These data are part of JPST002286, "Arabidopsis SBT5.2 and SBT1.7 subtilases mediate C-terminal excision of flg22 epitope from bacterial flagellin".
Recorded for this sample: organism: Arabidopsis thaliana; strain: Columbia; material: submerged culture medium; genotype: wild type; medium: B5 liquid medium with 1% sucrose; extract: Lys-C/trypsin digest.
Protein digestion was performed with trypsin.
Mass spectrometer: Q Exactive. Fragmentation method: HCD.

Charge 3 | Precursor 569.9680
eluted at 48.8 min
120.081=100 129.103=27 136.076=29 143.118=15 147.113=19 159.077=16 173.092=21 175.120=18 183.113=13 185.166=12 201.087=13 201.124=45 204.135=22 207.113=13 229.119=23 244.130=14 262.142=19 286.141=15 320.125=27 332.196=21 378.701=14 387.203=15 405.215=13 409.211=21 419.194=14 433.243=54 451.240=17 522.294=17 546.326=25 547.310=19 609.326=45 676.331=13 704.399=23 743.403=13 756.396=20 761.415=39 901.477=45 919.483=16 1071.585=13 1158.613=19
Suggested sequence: IDGFVSGIGTGGTITGAGK - confident, 99%
Modifications: none
Calculated monoisotopic mass: 1706.8839 Da
Intensity explained: 66%
Backbone bonds with an ion: 11 of 18
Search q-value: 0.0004
Order taken from the database: I1-D2, F4-G7, G9-T10, G12-T13, G16-A17
What each peak is:
- 120.081: imm(F)
- 129.103: y1-H2O
- 147.113: y1
- 159.077: internal GT
- 201.124: a2
- 204.135: y2
- 229.119: b2
- 244.130: internal VSG
- 286.141: b3
- 320.125: internal DGF
- 332.196: y4
- 419.194: internal DGFV
- 433.243: y5
- 451.240: y11-H2O(2+)
- 546.326: y6
- 676.331: b7
- 704.399: y8
- 743.403: y9-H2O
- 761.415: y9
- 901.477: y11-H2O
- 919.483: y11
- 1071.585: y13-H2O
- 1158.613: y14-H2O